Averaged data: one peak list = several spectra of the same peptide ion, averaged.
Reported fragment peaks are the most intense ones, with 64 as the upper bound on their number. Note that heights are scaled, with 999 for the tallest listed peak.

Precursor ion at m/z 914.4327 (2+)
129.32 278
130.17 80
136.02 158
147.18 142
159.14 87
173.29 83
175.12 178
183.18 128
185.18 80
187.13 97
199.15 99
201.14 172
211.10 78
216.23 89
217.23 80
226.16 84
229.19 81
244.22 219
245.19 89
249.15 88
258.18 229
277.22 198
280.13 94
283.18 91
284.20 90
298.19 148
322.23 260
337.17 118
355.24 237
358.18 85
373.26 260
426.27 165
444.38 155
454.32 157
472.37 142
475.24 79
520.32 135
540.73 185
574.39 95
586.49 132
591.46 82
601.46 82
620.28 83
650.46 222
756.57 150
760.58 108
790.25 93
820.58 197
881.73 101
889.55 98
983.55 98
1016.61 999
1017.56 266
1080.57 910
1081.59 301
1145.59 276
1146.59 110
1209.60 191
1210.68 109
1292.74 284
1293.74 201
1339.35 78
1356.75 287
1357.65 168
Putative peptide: EVSGVFEPYGINVDM[+15.9949]R - firm
PTMs: oxidation on M15; Formula: C80H122N20O27S; Explained intensity: 47%; Bonds covered: 11 of 15; Stretches of unproven order: E1-V2, S3-G4, G10-I11, V13-D14
Annotation:
y1 175.12
y2 322.23
y5 650.46
y7 820.58
y8 983.55
y9 1080.57
y10 1209.60
y11 1356.75
b2 229.19
b4 373.26
b5 472.37
b12 1292.74
b2-H2O 211.10
b3-H2O 298.19
b4-H2O 355.24
b5-H2O 454.32
b6-H2O 601.46
a2 201.14
a5 444.38
a6 591.46
imm Y 136.02
y9 isotope 1081.59
y10 isotope 1210.68
b12 isotope 1293.74
y11 isotope 1357.65

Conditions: The biological material was derived from Zea mays. MS/MS fragmentation: HCD. Expect fragment mass errors of up to 0.5 m/z.